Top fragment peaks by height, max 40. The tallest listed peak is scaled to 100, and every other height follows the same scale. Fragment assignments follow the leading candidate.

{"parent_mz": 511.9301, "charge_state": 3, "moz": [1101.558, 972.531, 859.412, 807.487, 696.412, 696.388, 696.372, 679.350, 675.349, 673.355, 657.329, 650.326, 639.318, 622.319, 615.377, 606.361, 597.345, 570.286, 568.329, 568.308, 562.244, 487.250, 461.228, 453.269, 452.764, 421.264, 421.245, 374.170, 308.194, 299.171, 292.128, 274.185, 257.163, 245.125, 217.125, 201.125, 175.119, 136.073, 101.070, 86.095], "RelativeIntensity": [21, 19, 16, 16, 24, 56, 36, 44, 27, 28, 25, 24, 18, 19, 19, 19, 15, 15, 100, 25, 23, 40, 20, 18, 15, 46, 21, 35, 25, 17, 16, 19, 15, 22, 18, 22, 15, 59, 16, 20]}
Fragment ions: 86.10 (immonium L/I); 101.07 (immonium Q); 136.07 (immonium Y); 175.12 (y1); 257.16 (y2-NH3); 274.19 (y2); 292.13 (int(YQ)); 374.17 (int(PFE)); 421.26 (y3); 562.24 (b5); 568.33 (y4); 657.33 (b6-H2O); 673.36 (y10++); 679.35 (y5-NH3); 696.39 (y5); 972.53 (y7); 1101.56 (y8)
Possible sequences:
#1 TSPFELYQFFVR, 99%
Chemical formula: C75H104N16O19 | Calculated mass: 1532.7664 Da | Share of listed intensity explained: 53% | Bonds covered: 8 of 11 | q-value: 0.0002 | From protein: Tyrosine--tRNA ligase, mitochondrial (YARS2, Q9Y2Z4) | Species: Homo sapiens | Residues the ladder does not order: T1-S2, P3-F4, L6-Y7

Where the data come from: The sample material stems from Homo sapiens. Sample conditions: material: induced pluripotent stem cells; strain: 32R1-P32. The peptides result from digestion with trypsin. Which instrument? TripleTOF 5600.